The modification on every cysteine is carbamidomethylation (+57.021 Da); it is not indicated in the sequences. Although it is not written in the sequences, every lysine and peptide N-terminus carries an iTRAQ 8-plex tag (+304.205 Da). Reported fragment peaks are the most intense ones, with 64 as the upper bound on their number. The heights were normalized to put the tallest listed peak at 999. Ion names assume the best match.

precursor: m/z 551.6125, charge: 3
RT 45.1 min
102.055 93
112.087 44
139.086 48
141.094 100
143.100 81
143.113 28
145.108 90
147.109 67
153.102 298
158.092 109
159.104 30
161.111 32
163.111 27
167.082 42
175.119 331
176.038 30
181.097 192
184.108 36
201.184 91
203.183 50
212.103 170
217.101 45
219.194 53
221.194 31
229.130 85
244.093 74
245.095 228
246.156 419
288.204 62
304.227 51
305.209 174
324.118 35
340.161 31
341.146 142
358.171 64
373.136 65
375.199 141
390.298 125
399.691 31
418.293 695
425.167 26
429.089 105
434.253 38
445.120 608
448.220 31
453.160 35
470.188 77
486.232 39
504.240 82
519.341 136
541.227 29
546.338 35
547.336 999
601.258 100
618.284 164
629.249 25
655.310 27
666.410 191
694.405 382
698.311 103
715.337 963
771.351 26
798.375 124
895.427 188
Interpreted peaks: 547.336 b2; 715.337 y6; 418.293 b1; 246.156 y2; 694.405 b3; 175.119 y1; 245.095 PM[Oxidation] internal; 666.410 a3; 895.427 y8-CH4SO; 305.209 cleaved tag; 212.103 PN internal; 618.284 y5; 341.146 PNE internal; 375.199 y3; 519.341 a2; 390.298 a1; 798.375 y7-CH4SO; 158.092 y1-NH3; 698.311 y6-NH3; 601.258 y5-NH3; 102.055 Imm-E; 229.130 y2-NH3; 504.240 y4; 470.188 PNEE internal; 244.093 NE internal; 373.136 NEE internal; 358.171 y6^2+; 217.101 PM[Oxidation]-CO internal; 112.087 Imm-R-NH3; 486.232 y4-H2O; 184.108 PN-CO internal; 541.227 PNEEA internal
Best candidate: IEFPM[Oxidation]PNEEAR [very strong]
PTMs: oxidation on M5; Molecular formula: C65[13C]7H113N18[15N]O23S; Calculated monoisotopic mass: 1651.8183 Da; Mass error: -1.6 ppm; Intensity explained: 73%; Bond coverage: 9 of 10; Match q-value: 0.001; Observed mass: 1651.816 Da; Order taken from the database: P4-M5

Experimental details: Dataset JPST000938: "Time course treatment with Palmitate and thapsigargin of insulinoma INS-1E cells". Derived from Rattus rattus. Recorded for this sample: material: INS-1E insulinoma cells; strain: INS-1E. Digest: trypsin. Instrument = LTQ Orbitrap Velos; fragmentation = HCD.